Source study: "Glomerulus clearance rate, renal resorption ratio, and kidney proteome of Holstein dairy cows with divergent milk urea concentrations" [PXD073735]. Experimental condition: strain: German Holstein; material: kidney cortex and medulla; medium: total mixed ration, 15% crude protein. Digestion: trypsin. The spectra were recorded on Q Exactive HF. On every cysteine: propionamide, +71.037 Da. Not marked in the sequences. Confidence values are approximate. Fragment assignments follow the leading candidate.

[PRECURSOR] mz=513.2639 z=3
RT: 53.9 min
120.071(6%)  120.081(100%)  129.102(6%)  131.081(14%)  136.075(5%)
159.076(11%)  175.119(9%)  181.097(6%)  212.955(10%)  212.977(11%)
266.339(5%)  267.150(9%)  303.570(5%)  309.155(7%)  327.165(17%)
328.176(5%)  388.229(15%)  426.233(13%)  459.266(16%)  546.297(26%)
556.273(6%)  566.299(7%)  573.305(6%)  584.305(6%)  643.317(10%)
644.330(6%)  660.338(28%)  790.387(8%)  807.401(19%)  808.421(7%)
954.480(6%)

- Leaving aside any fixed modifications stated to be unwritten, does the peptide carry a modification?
  Nope.

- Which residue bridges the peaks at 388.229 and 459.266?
  The difference is 71.037, which corresponds to alanine (A), residue mass 71.037.

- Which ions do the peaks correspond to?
  175.12 → y1
388.23 → y3
459.27 → y4
546.30 → y5
660.34 → y6
807.40 → y7
954.48 → y8
159.08 → b2
584.31 → b6
643.32 → y6-NH3
790.39 → y7-NH3
566.30 → b6-H2O
131.08 → a2
309.16 → internal PTQ-H2O
327.17 → internal PTQ
426.23 → internal PTQV
573.31 → internal PTQVF
120.08 → immonium F

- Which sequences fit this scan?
  ASPTQVFFNSANVR
Probability correct: 0.99